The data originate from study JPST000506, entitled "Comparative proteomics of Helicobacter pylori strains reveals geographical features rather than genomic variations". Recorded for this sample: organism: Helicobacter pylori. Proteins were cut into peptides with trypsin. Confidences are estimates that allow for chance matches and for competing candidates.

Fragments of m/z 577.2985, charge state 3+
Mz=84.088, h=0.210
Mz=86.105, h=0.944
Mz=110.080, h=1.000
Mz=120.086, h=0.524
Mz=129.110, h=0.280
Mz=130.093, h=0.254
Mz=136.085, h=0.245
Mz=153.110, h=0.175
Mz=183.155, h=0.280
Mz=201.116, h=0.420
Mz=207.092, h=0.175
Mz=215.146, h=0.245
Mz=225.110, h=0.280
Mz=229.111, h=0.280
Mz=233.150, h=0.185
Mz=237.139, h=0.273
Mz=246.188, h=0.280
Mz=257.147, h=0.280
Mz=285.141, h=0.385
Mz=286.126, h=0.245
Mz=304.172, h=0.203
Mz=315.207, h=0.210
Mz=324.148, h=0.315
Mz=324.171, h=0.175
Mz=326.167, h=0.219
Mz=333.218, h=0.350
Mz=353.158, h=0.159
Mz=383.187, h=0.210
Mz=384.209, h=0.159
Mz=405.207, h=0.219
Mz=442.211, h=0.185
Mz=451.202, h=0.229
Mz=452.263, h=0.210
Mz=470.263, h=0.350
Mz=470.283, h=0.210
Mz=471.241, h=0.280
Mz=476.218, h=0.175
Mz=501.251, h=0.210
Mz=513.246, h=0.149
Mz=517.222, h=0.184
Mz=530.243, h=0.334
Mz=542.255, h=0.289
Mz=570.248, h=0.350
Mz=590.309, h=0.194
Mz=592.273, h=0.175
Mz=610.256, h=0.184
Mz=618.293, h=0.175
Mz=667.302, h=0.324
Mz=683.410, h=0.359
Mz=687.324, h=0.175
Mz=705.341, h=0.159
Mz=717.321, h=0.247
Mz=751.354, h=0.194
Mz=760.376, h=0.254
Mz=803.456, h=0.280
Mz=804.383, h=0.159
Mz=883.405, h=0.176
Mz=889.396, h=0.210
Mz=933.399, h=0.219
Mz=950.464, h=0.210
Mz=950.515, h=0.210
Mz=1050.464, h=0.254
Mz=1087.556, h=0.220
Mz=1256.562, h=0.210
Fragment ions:
* 246.19 = y2
* 333.22 = y3
* 470.26 = y4
* 803.46 = y7
* 950.52 = y8
* 1087.56 = y9
* 760.38 = y13^2
* 315.21 = y3-H2O
* 452.26 = y4-H2O
* 751.35 = y13-H2O^2
* 183.16 = a2
Peptide call: IPPMGFHFSFVHSVK, 0.99
Chemical formula: C84H120N20O18S
Calculated monoisotopic mass: 1728.8810 Da
Error: -4.2 ppm
Matched intensity: 17%
Measured neutral mass: 1728.874 Da